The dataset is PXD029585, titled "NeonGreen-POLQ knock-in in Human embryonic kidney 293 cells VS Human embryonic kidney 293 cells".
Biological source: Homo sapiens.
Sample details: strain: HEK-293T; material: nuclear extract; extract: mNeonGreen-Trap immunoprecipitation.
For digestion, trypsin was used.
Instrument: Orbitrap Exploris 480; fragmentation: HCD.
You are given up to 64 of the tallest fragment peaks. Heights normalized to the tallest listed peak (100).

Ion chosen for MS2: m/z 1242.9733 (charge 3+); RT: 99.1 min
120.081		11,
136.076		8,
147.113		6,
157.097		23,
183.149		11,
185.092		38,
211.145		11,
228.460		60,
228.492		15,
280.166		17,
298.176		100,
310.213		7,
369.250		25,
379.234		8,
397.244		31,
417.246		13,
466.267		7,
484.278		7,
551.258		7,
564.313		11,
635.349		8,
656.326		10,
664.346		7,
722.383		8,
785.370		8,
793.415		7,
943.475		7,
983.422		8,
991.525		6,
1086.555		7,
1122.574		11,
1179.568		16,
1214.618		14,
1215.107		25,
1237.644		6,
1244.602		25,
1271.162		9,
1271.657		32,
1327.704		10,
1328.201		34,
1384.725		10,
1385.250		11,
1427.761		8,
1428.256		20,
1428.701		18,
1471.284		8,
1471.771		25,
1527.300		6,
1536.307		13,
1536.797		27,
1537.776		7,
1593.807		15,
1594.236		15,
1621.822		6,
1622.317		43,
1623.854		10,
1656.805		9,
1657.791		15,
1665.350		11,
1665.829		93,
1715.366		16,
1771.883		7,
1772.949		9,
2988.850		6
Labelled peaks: 147.11 (y1 +K); 417.25 (y4 +GNV); 564.31 (y5 +F); 635.35 (y6 +A); 722.38 (y7 +S); 793.42 (y8 +A); 943.48 (y17(2+)); 1122.57 (y21(2+)); 1215.11 (y23(2+) +NA); 1271.66 (y24(2+) +L); 1328.20 (y25(2+) +L); 1384.73 (y26(2+) +L); 1428.26 (y27(2+) +S); 1471.77 (y28(2+) +S); 1536.31 (y29(2+) +E); 1593.81 (y30(2+) +D); 1622.32 (y31(2+) +G); 1665.83 (y32(2+) +S); 1715.37 (y33(2+) +V); 1771.88 (y34(2+) +L); 185.09 (b2 +SP); 298.18 (b3 +L); 397.24 (b4 +V); 484.28 (b5 +S); 656.33 (b7 +GD); 785.37 (b8 +E); 1527.30 (y29-18(2+)); 1656.81 (y32-18(2+)); 280.17 (b3-18); 379.23 (b4-18); 466.27 (b5-18); 1536.80 (b16-18); 1537.78 (b16-17); 157.10 (a2); 369.25 (a4); 183.15 (PL-28 internal); 211.15 (PL internal); 310.21 (PLV internal); 120.08 (Imm-F); 136.08 (Imm-Y)
Leading candidate: SPLVSGDESSLLLNAASTVARPVFTEYQ[Deamidated]ASAFGNVK [uncertain, 60%]; or SPLVSGDESSLLLN[Deamidated]AASTVARPVFTEYQASAFGNVK [outside chance, 25%]; or other [outside chance, 15%]
These differ only in where the modification sits.
Protein's organism: Homo sapiens